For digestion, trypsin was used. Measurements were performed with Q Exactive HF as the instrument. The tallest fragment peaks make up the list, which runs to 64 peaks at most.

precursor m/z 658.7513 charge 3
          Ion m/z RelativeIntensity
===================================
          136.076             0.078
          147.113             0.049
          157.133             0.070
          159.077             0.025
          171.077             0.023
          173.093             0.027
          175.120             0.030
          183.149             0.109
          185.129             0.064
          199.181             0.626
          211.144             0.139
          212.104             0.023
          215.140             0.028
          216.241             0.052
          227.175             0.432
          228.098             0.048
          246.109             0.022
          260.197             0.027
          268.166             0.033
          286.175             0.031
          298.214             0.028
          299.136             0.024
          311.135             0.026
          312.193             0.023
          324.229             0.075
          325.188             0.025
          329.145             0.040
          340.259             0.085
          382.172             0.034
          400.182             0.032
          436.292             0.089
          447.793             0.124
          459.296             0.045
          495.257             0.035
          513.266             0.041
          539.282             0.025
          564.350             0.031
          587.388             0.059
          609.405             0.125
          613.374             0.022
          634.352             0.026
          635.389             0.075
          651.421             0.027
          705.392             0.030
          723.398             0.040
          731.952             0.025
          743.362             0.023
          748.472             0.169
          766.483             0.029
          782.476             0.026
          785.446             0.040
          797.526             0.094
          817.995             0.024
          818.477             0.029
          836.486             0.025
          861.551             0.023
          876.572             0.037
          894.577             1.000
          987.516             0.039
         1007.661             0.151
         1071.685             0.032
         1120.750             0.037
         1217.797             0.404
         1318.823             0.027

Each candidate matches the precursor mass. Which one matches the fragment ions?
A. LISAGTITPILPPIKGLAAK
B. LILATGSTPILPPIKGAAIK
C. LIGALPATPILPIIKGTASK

LILATGSTPILPPIKGAAIK, candidate B.

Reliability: 99%
Fragment assignments: 894.577 y9, 199.181 a2, 227.175 b2, 1217.797 y12, 1007.661 y10, 211.144 int. PI, 609.405 y12(2+), 447.793 y9(2+), 183.149 int. PI-28, 797.526 y8, 436.292 int. PPIK, 340.259 b3, 324.229 int. PIL, 157.133 int. LA-28, 185.129 int. LA, 587.388 y6, 147.113 y1, 228.098 int. TGS-18, 459.296 y5, 1120.750 y11, 268.166 int. LAT-18, 286.175 int. LAT, 564.350 int. PPIKGA, 298.214 int. ILA, 260.197 y2, 173.093 int. AT, 782.476 y16(2+), 836.486 b9-18, 731.952 y15(2+), 159.077 int. TG, 817.995 y17(2+), 312.193 int. TPI, 246.109 int. TGS